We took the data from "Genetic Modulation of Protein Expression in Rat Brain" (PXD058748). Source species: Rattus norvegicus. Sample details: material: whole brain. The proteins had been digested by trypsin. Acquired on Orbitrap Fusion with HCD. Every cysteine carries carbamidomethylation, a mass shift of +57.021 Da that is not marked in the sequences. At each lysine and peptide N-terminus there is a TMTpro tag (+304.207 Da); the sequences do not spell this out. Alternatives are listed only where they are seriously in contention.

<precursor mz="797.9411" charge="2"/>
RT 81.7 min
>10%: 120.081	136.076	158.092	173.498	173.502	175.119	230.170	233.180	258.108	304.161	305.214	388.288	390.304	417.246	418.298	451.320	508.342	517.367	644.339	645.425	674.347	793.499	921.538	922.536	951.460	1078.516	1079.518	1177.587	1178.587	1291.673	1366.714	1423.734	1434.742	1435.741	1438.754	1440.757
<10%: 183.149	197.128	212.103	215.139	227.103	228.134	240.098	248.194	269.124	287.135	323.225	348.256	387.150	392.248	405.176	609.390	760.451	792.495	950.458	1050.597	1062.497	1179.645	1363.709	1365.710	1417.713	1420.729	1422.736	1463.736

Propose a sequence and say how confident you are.
LVQFEQEIER - confident

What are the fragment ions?
175.119 [y1]; 418.298 [b1]; 305.214 [tag ion]; 390.304 [a1]; 517.367 [b2]; 645.425 [b3]; 674.347 [y5]; 417.246 [y3]; 120.081 [Imm-F]; 1177.587 [y9]; 304.161 [y2]; 158.092 [y1-NH3]; 922.536 [b5 isotope]; 1078.516 [y8]; 921.538 [b5]; 792.495 [b4]; 405.176 [internal QFE]; 287.135 [y2-NH3]; 950.458 [y7]; 387.150 [internal EQE]

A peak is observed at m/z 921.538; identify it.
At m/z 921.538: b5, corresponding to the first 5 residues (LVQFE), charge 1+.

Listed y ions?
y1, y2, y3, y5, y7, y8 and y9.

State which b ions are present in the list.
b1, b2, b3, b4 and b5.